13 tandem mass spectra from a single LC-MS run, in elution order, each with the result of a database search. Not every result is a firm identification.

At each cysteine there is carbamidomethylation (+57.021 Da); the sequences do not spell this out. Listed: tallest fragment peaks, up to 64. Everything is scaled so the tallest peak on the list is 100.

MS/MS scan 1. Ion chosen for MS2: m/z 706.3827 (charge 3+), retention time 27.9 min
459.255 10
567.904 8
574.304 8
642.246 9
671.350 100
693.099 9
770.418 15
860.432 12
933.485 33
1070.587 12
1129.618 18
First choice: SETDKISVKPVYVPTSPNR, probable, 90%
Peak assignments:
m/z 574.30: y5
m/z 671.35: y6
m/z 770.42: y7
m/z 933.49: y8
m/z 1129.62: y10
m/z 860.43: b8

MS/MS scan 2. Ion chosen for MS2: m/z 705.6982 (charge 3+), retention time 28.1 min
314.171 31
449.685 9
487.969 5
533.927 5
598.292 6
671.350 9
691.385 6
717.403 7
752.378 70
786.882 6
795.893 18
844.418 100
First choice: IEALPSPSSGANTESEIQRK isolated at M+1, possible, 60%; something else, possible, 40%
Peak assignments:
m/z 752.38: y14++
m/z 795.89: y15++
m/z 844.42: y16++
m/z 314.17: b3
m/z 786.88: y15-H2O++

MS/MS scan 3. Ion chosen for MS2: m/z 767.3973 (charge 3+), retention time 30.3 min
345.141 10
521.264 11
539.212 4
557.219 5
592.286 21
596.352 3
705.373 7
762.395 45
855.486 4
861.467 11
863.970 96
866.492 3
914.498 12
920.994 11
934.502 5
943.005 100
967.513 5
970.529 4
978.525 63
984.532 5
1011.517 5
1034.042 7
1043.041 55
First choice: TNEAGTPLRAPTTEVGLATACR[Methyl], unlikely, 35%; something else, likely, 65%
Peak assignments:
m/z 592.29: y5
m/z 705.37: y6
m/z 762.40: y7
m/z 861.47: y8
m/z 863.97: y16++
m/z 914.50: y17++
m/z 943.01: y18++
m/z 978.53: y19++
m/z 1043.04: y20++
m/z 345.14: b3
m/z 1011.52: b10
m/z 934.50: y18-NH3++
m/z 1034.04: y20-H2O++
m/z 557.22: b6-NH3
m/z 967.51: b20-H2O++

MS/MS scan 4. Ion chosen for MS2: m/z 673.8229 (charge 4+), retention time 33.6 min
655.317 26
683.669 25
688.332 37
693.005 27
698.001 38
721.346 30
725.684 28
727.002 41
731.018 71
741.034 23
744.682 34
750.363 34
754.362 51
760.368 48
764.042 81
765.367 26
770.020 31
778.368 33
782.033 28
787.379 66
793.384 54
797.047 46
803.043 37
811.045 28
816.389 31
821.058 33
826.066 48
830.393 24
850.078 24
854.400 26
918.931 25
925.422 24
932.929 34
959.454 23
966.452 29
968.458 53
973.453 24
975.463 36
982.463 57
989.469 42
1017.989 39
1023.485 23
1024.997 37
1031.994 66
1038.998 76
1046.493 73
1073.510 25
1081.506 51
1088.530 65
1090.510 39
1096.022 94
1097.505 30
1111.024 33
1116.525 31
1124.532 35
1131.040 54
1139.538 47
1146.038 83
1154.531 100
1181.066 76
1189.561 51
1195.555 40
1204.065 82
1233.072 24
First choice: GGLASGQGTDASQVQAALDMASSFASMK[Label:13C(6)], unlikely, 30%; something else, likely, 70%
Peak assignments:
m/z 982.46: y19++
m/z 1233.07: y25++
m/z 816.39: y8-H2O
m/z 973.45: y19-H2O++
m/z 1116.53: y22-H2O++

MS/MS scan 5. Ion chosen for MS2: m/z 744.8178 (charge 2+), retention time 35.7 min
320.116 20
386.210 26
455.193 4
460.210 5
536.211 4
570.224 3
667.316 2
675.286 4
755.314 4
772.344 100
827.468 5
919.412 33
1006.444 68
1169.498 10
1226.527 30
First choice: none found

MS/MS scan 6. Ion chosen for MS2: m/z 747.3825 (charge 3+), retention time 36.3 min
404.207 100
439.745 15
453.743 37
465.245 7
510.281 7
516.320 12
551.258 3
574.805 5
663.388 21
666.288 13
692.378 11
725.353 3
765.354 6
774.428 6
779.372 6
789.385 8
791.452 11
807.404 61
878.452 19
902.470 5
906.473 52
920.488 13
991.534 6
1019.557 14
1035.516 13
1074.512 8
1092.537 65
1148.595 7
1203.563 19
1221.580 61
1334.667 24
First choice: AIKMVAELDEPVEQNFVRK, carrying an aluminium ion in place of three protons (+23.958 Da) at an undetermined site, unlikely, 35%; something else, likely, 65%
Peak assignments:
m/z 663.39: y5
m/z 791.45: y6
m/z 920.49: y7
m/z 1019.56: y8
m/z 510.28: y8++
m/z 1221.58: b11
m/z 725.35: b13++
m/z 789.39: b14++
m/z 774.43: y6-NH3
m/z 902.47: y7-H2O
m/z 1203.56: b11-H2O

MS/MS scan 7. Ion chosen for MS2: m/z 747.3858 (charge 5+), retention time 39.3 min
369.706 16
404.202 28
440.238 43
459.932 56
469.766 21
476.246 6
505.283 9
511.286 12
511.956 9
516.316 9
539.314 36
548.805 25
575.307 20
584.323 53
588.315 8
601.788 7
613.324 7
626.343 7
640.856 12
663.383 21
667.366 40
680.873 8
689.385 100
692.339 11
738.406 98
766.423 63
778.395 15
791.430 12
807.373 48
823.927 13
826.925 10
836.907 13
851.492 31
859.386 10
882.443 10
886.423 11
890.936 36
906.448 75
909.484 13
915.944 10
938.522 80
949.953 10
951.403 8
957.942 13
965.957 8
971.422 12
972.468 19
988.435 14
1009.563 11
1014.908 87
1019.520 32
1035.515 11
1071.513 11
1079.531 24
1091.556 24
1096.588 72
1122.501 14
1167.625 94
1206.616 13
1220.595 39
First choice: ILQEELGRPIESVYEYVDPTPIASASIAQVHGAR with an aluminium ion in place of three protons (+23.958 Da); the site is not settled, possible, 40%; something else, possible, 60%
Peak assignments:
m/z 440.24: y4
m/z 539.31: y5
m/z 667.37: y6
m/z 738.41: y7
m/z 369.71: y7++
m/z 851.49: y8
m/z 938.52: y9
m/z 469.77: y9++
m/z 1009.56: y10
m/z 505.28: y10++
m/z 1096.59: y11
m/z 548.81: y11++
m/z 1167.63: y12
m/z 584.32: y12++
m/z 640.86: y13++
m/z 689.39: y14++
m/z 459.93: y14+++
m/z 807.37: b7
m/z 890.94: b15++
m/z 972.47: b16++
m/z 1079.53: b18++
m/z 575.31: y12-H2O++
m/z 680.87: y14-NH3++
m/z 882.44: b15-NH3++

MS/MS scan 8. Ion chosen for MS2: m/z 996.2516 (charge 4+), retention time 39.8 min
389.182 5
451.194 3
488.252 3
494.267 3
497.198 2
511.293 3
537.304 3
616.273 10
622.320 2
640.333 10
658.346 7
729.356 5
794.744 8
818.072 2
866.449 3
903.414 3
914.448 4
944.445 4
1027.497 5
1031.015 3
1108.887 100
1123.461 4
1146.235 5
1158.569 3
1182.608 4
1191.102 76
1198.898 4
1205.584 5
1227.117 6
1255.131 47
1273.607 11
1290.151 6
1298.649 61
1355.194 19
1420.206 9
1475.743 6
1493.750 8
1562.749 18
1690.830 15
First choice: QSISLEPGGQFELSGAPLETLHQTCAE[Methyl]VNSHLYQVK, unlikely, 35%; something else, likely, 65%
Peak assignments:
m/z 537.30: y4
m/z 1690.83: y14
m/z 914.45: y15++
m/z 1191.10: y20++
m/z 1255.13: y22++
m/z 1298.65: y23++
m/z 1355.19: y24++
m/z 1108.89: y30+++
m/z 658.35: b6
m/z 1273.61: b12
m/z 511.29: b5-H2O
m/z 640.33: b6-H2O
m/z 616.27: internal PGGQFE

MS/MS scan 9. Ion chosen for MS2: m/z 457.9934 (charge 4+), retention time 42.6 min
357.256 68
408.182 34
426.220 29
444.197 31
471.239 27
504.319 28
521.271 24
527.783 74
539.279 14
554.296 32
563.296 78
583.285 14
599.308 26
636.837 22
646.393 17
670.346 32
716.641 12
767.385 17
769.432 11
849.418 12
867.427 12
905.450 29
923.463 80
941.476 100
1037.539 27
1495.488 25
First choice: unknown

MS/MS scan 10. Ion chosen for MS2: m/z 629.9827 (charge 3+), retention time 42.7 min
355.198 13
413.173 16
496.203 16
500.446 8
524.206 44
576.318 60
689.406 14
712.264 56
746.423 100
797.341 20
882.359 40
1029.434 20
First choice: AVAEEMGIGFLGIGFQPK and an aluminium ion in place of three protons (+23.958 Da), position not fixed by the fragments, possible, 40%; something else, possible, 60%
Peak assignments:
m/z 576.32: y5
m/z 689.41: y6
m/z 746.42: y7
m/z 524.21: b5
m/z 712.26: b7
m/z 882.36: b9
m/z 1029.43: b10
m/z 355.20: y3-NH3
m/z 496.20: a5

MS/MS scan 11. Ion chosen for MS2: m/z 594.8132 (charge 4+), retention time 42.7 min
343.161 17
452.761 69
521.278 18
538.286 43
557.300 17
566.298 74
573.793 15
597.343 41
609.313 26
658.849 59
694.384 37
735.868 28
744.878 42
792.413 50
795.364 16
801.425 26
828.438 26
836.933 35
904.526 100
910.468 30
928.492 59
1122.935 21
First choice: no peptide assigned

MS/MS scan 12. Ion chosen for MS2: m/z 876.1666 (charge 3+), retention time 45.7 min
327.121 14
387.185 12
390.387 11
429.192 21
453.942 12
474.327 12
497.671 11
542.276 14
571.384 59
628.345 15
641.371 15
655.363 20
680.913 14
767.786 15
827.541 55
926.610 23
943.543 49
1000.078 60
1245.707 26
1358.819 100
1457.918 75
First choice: GLESQIIEADIVLW[Dioxidation]TVGAKPLLTK, possible, 40%; something else, possible, 60%
Peak assignments:
m/z 474.33: y4
m/z 571.38: y5
m/z 827.54: y8
m/z 926.61: y9
m/z 1245.71: y11
m/z 1358.82: y12
m/z 943.54: y17++
m/z 1000.08: y18++
m/z 387.19: b4

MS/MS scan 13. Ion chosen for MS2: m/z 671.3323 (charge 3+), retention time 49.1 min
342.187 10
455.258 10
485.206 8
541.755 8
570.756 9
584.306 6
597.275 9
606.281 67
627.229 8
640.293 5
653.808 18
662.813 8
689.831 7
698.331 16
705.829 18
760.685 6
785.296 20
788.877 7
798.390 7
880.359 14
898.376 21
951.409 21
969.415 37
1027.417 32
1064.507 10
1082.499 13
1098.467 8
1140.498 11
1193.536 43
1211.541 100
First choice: LASASSVEEALEIAQAALQS plus an aluminium ion in place of three protons (+23.958 Da), site not determined, possible, 40%; something else, possible, 60%
Peak assignments:
m/z 898.38: b9
m/z 969.42: b10
m/z 1082.50: b11
m/z 1211.54: b12
m/z 880.36: b9-H2O
m/z 951.41: b10-H2O
m/z 1193.54: b12-H2O

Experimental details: The sample was taken from Arabidopsis thaliana. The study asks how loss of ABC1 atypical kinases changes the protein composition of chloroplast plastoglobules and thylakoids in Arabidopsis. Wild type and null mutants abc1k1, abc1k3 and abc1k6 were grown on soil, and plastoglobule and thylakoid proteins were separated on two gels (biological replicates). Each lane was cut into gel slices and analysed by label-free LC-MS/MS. Digestion: trypsin. Spectrometer: Q Exactive.